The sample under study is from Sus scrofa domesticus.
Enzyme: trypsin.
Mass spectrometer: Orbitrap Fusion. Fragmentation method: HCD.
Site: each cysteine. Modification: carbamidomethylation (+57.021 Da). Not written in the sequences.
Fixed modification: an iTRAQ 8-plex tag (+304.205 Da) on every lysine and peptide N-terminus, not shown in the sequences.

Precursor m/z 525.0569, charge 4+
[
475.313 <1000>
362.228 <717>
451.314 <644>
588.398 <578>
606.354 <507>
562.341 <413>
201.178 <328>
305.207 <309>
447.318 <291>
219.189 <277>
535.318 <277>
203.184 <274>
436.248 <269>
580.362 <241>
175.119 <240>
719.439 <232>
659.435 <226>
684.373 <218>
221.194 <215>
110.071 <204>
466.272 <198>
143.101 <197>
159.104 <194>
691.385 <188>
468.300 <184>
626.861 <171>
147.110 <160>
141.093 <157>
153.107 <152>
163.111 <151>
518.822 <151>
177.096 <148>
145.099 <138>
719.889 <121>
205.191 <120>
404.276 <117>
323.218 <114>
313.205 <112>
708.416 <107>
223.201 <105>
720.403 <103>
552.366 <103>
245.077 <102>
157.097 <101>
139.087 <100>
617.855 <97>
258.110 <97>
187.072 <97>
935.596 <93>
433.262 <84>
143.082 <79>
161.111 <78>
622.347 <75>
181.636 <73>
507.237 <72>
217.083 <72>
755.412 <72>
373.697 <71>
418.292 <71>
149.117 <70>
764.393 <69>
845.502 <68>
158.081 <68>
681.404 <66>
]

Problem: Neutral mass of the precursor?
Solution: First m/z − 1.00728, then × 4: 2096.198 Da.

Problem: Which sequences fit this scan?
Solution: GILAADESTGSIAKR
P(correct): 0.99

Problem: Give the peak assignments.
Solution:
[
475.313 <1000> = b2
362.228 <717> = b1
451.314 <644> = unknown
588.398 <578> = b3
606.354 <507> = unknown
562.341 <413> = y8(2+)
201.178 <328> = unknown
305.207 <309> = unknown
447.318 <291> = a2
219.189 <277> = unknown
535.318 <277> = unknown
203.184 <274> = unknown
436.248 <269> = unknown
580.362 <241> = unknown
175.119 <240> = y1
719.439 <232> = unknown
659.435 <226> = b4
684.373 <218> = y10(2+)
221.194 <215> = unknown
110.071 <204> = unknown
466.272 <198> = unknown
143.101 <197> = unknown
159.104 <194> = unknown
691.385 <188> = unknown
468.300 <184> = y6(2+)
626.861 <171> = y9(2+)
147.110 <160> = unknown
141.093 <157> = unknown
153.107 <152> = unknown
163.111 <151> = unknown
518.822 <151> = y7(2+)
177.096 <148> = unknown
145.099 <138> = unknown
719.889 <121> = y11(2+)
205.191 <120> = unknown
404.276 <117> = unknown
323.218 <114> = unknown
313.205 <112> = unknown
708.416 <107> = unknown
223.201 <105> = unknown
720.403 <103> = unknown
552.366 <103> = unknown
245.077 <102> = unknown
157.097 <101> = unknown
139.087 <100> = unknown
617.855 <97> = y9-H2O(2+)
258.110 <97> = AAD internal
187.072 <97> = unknown
935.596 <93> = y6
433.262 <84> = unknown
143.082 <79> = unknown
161.111 <78> = unknown
622.347 <75> = unknown
181.636 <73> = unknown
507.237 <72> = unknown
217.083 <72> = unknown
755.412 <72> = y12(2+)
373.697 <71> = unknown
418.292 <71> = unknown
149.117 <70> = unknown
764.393 <69> = unknown
845.502 <68> = b6
158.081 <68> = unknown
681.404 <66> = unknown
]

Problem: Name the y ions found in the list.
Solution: y1, y6, y7, y8, y9, y10, y11 and y12.

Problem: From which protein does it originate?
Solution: Fructose-bisphosphate aldolase (ALDOA, A0A8D1HN75), residues 201 to 215 (not unique: other genes encoding it, 3).